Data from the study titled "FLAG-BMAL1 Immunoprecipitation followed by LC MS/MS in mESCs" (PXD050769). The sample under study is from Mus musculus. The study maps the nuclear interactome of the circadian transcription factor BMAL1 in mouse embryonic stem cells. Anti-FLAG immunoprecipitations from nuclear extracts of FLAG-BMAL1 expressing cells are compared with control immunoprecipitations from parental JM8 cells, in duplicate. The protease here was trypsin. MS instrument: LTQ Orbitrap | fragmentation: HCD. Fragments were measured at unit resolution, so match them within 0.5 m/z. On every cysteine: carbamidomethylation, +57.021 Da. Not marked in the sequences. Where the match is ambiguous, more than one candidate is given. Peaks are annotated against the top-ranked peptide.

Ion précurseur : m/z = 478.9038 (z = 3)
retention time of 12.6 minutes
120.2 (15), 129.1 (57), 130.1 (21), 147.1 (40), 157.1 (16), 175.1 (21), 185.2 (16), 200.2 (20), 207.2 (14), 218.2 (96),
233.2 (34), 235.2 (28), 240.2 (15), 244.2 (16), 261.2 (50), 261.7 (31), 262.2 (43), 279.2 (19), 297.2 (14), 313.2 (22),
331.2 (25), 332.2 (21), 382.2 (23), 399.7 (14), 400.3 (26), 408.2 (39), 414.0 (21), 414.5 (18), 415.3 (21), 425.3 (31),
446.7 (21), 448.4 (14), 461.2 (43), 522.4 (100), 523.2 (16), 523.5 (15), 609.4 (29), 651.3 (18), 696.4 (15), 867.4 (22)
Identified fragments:
m/z 157.1: b3^2 or y1-H2O
m/z 175.1: y1
m/z 244.2: y2-H2O
m/z 261.7: y4^2
m/z 262.2: y2
m/z 313.2: b3 or b7^2
m/z 382.2: b4-H2O
m/z 400.3: b4
m/z 408.2: y3-NH3
m/z 414.0: b10^2
m/z 425.3: y3
m/z 448.4: b11-H2O^2
m/z 522.4: y4
m/z 523.2: y4 13C
m/z 609.4: y5
m/z 696.4: y6
m/z 867.4: y9
Best hit: KSPSPAGGGSSPYSR, firm
Modified residues: none
Chemical formula: C60H95N19O22
Bond coverage: 8 of 14
From protein: Cyclin-dependent kinase 13 (Cdk13, Q69ZA1)
Protein's organism: Mus musculus